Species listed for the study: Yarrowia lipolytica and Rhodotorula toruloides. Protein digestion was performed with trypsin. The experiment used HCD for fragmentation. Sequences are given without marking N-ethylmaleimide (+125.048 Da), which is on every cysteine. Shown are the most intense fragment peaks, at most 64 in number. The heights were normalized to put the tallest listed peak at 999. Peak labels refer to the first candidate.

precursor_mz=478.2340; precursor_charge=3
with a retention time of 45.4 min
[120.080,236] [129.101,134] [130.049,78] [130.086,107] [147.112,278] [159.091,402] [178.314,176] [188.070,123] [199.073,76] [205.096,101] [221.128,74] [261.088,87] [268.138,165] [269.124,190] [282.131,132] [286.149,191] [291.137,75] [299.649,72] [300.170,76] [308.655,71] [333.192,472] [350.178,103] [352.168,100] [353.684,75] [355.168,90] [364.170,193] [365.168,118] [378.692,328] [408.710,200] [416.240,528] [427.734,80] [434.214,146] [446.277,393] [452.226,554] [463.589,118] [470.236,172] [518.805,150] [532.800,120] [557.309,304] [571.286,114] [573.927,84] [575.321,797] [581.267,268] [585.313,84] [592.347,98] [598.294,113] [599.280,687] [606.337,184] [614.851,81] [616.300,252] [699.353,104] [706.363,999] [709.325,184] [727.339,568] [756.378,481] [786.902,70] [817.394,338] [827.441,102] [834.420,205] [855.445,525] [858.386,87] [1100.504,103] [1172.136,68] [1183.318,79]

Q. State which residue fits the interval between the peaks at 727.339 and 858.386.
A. A residue mass of 131.040, that of methionine (M), matches the observed gap of 131.047.

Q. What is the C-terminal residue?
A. Lysine (K)

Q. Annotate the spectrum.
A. 147.112 = y1 | 333.192 = y2 | 446.277 = y3 | 575.321 = y4 | 706.363 = y5 | 353.684 = y5^2+ | 834.420 = y6 | 286.149 = b2 | 470.236 = b4 | 599.280 = b5 | 727.339 = b6 | 364.170 = b6^2+ | 858.386 = b7 | 1100.504 = b9 | 129.101 = y1-18 | 130.086 = y1-17 | 557.309 = y4-18 | 817.394 = y6-17 | 408.710 = y6-18^2+ | 268.138 = b2-18 | 269.124 = b2-17 | 452.226 = b4-18 | 581.267 = b5-18 | 291.137 = b5-18^2+ | 709.325 = b6-18 | 355.168 = b6-18^2+ | 571.286 = a5 | 300.170 = LW internal | 159.091 = Imm-W

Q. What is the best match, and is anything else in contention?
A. ERPSEQMELWK
Confidence: confident
Could also be: none found

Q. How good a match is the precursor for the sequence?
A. Error -1.0 ppm vs. calculated m/z 478.2345.

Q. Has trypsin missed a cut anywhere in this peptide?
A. No, none.

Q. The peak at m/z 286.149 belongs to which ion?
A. The signal at m/z 286.149 is annotated b2: the first 2 residues (ER), charge 1+.